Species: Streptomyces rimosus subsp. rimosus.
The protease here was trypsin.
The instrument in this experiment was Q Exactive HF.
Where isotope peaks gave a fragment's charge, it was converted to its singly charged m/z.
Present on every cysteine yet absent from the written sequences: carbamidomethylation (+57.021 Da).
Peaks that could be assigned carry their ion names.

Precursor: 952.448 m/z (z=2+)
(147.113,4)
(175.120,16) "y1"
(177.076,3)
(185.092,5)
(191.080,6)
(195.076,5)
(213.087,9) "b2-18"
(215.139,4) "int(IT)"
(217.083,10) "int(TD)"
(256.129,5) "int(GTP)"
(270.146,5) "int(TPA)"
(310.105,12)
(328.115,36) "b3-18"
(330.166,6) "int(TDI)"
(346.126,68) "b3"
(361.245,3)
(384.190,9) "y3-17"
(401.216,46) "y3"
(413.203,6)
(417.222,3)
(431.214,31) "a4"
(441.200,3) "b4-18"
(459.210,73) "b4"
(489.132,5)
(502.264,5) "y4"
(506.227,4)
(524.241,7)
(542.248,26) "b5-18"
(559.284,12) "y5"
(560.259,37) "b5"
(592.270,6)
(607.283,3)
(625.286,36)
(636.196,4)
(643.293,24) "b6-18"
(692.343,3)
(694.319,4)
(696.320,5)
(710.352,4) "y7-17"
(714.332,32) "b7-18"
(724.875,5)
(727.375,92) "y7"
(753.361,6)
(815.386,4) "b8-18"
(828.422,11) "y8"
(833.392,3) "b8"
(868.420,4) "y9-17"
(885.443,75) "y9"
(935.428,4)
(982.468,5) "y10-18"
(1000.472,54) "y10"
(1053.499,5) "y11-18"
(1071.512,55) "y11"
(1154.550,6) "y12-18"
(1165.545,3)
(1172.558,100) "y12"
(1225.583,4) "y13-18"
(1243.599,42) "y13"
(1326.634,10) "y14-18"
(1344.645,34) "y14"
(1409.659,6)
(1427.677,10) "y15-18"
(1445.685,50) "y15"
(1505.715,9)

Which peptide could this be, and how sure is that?
  (+42.01)-STDITTATADGTPAGTPER	0.99

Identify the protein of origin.
DUF2000 domain-containing protein (SRIMR7_28560, A0ABY3Z9A5), residues 2 to 20.

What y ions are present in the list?
y1, y3, y4, y5, y7, y8, y9, y10, y11, y12, y13, y14 and y15.

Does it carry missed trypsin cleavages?
There are none.

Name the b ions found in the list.
b3, b4, b5 and b8.